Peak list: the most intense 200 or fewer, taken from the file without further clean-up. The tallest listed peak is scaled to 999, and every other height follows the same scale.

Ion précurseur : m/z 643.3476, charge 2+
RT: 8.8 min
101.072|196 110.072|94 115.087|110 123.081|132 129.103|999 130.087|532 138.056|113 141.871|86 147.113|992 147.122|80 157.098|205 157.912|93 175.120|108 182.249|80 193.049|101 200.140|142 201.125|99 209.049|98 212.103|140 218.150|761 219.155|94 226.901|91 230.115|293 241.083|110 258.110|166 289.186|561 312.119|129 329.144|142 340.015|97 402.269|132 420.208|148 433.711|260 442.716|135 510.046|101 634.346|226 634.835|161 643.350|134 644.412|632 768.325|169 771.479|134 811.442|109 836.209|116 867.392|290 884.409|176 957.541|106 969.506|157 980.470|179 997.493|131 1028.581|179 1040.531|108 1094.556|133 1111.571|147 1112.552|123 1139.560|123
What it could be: {"QEAADRNVIAAK": "almost certain"}
Modified residues: none; Chemical formula: C53H92N18O19; Theoretical neutral mass: 1284.6786 Da; Precursor error: +1.6 ppm; Bonds covered: 7 of 11; Source protein: OmpA-like domain-containing protein (NITMOv2_2507, A0A0K2GD97); Observed mass: 1284.681 Da
Assigned peaks: 129.103 y1-H2O+, 147.113 y1+, 218.150 y2+, 289.186 y3+, 130.087 y1-NH3+, 230.115 a2+, 867.392 b8-NH3+, 433.711 b8-H2O++, 634.346 prec-H2O++, 101.072 a1+, 980.470 b9-NH3+, 1028.581 y10+, 884.409 b8+, 768.325 b7-NH3+, 258.110 b2+, 634.835 prec-NH3++, 969.506 a9+, 200.140 y2-H2O+, 329.144 b3+, 442.716 b8++, 771.479 y7+, 402.269 y4+, 997.493 b9+, 312.119 b3-NH3+, 1139.560 b11+, 241.083 b2-NH3+, 957.541 y9+, 201.125 y2-NH3+, 219.155 y2+ 13C

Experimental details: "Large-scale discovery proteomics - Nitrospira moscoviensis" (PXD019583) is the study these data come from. The origin of the sample is Nitrospira moscoviensis. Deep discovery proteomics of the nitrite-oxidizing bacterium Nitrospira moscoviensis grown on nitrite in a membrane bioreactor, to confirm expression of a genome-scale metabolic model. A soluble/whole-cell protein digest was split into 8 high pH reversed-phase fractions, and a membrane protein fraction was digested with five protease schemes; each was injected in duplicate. The sample: strain: M-1; genome: NZ_CP011801.1; material: cells; medium: NOB mineral salts medium with nitrite; setting: membrane bioreactor, steady state; extract: membrane protein fraction (DDM solubilised). The digestion used trypsin. Data were collected on Q Exactive.